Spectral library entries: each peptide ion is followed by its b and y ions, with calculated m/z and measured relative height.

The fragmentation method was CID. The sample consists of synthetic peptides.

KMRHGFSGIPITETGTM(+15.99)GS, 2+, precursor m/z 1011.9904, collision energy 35
959.469(100.00) = b18 2+
1224.667(67.14) = b11
947.943(47.31) = y18 2+
1454.757(46.70) = b13
930.958(44.73) = b17 2+
1014.530(39.99) = b9
901.446(36.96) = b8
857.441(27.81) = b16 2+
799.314(27.22) = y8
569.224(27.10) = y6
757.393(19.93) = b6
778.406(17.46) = b14 2+
1111.583(15.99) = b10
844.425(15.10) = b7
806.917(13.60) = b15 2+
882.423(11.21) = y17 2+
804.372(10.57) = y16 2+
553.303(9.58) = b4
663.361(9.32) = b12 2+
1325.715(8.67) = b12
698.266(8.43) = y7
912.398(8.42) = y9
1470.678(7.91) = y15
1607.737(7.72) = y16
1555.805(6.90) = b14
416.244(5.49) = b3
1179.556(4.96) = y12
1122.535(4.63) = y11
1612.826(4.59) = b15
556.295(4.24) = b10 2+
468.176(4.03) = y5
610.324(3.80) = b5
1266.588(3.47) = y13
411.154(3.35) = y4
310.107(2.73) = y3
1413.657(1.65) = y14
1763.838(1.63) = y17
1894.879(0.90) = y18

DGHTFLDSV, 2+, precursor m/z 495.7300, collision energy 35
437.190(100.00) = b8 2+
786.342(57.57) = b7
671.315(45.21) = b6
873.374(37.72) = b8
205.118(28.25) = y2
320.145(13.18) = y3
558.231(12.59) = b5
393.674(8.59) = b7 2+
411.162(7.40) = b4
433.229(6.93) = y4
173.056(3.24) = b2
409.706(2.71) = y7 2+
438.217(2.61) = y8 2+
336.161(2.27) = b6 2+
310.115(2.18) = b3
206.085(1.92) = b4 2+
580.298(1.80) = y5
681.345(0.83) = y6
818.404(0.24) = y7

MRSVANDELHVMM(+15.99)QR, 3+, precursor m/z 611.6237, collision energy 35
577.275(100.00) = b10 2+
581.253(77.34) = y4
680.311(63.09) = y11 2+
680.322(63.09) = y5
409.194(48.85) = y6 2+
1016.483(47.31) = b9
903.399(46.73) = b8
774.356(45.04) = b7
626.809(35.77) = b11 2+
817.381(31.93) = y6
465.736(30.37) = y7 2+
530.257(18.52) = y8 2+
450.213(11.07) = y3
692.329(10.51) = b12 2+
303.178(8.68) = y2
659.329(8.21) = b6
765.847(8.02) = b13 2+
773.361(7.59) = y13 2+
587.771(7.59) = y9 2+
452.203(6.24) = b8 2+
930.465(5.14) = y7
545.286(5.11) = b5
288.149(4.86) = b2
729.845(4.46) = y12 2+
829.876(3.85) = b14 2+
387.682(3.11) = b7 2+
474.249(2.81) = b4
375.181(2.50) = b3
851.412(2.06) = y14 2+
175.119(2.04) = y1
1059.507(1.78) = y8
644.792(1.60) = y10 2+
330.168(1.23) = b6 2+
225.610(1.07) = y3 2+
1153.542(1.05) = b10
1252.610(0.68) = b11
273.147(0.62) = b5 2+
291.130(0.41) = y4 2+
188.094(0.18) = b3 2+
1174.534(0.09) = y9